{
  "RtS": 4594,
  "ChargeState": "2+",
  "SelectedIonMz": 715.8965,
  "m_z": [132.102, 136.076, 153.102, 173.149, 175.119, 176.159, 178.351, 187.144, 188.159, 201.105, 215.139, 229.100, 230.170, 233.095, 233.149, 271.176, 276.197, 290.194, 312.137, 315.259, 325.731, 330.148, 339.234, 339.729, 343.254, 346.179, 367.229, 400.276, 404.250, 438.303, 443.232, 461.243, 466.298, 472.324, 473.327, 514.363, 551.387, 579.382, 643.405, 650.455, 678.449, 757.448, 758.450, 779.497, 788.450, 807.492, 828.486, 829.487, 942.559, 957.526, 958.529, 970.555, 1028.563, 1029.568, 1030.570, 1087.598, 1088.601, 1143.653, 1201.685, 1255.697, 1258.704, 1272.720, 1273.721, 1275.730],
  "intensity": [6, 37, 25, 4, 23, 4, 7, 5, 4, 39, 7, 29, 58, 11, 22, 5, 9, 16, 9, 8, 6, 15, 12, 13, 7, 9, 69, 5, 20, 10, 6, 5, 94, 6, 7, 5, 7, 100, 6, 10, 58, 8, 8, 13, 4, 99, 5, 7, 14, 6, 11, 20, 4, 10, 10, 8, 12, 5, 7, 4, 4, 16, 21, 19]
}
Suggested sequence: [TMT6plex]-HVLVEYPMTL
ID confidence: 0.99
Other possibilities: none found
Modified residues: a TMT 6/10/11-plex tag on the N-terminus
Elemental formula: C64[13C]4H108N13[15N]O17S
Theoretical neutral mass: 1429.7842 Da
Bond coverage: 8 of 9
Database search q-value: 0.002
Source protein: Biliverdin reductase A (BLVRA, P53004)
Residues: 93-102
Observed mass: 1429.778 Da
Specificity: one end was not made by the enzyme
Peak labels: 132.102: y1 | 136.076: immonium Y | 201.105: int. PM-CO | 215.139: y2-H2O | 229.100: int. PM | 230.170: tag ion | 233.095: int. MT | 233.149: y2 | 312.137: int. PMT-H2O | 330.148: int. PMT | 339.234: a1 | 346.179: y3-H2O | 367.229: b1 | 404.250: b5 2+ | 438.303: a2 | 443.232: y4-H2O | 461.243: y4 | 466.298: b2 | 551.387: a3 | 579.382: b3 | 650.455: a4 | 678.449: b4 | 779.497: a5 | 807.492: b5 | 942.559: a6 | 970.555: b6

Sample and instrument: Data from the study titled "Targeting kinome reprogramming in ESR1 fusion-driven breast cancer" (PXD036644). The study's record names Homo sapiens and Mus musculus. Sample details: material: patient-derived xenograft tumor; clinical group: ER-positive breast cancer; fraction: 04. Digestion enzyme: trypsin. MS instrument: LTQ Orbitrap | fragmentation: HCD.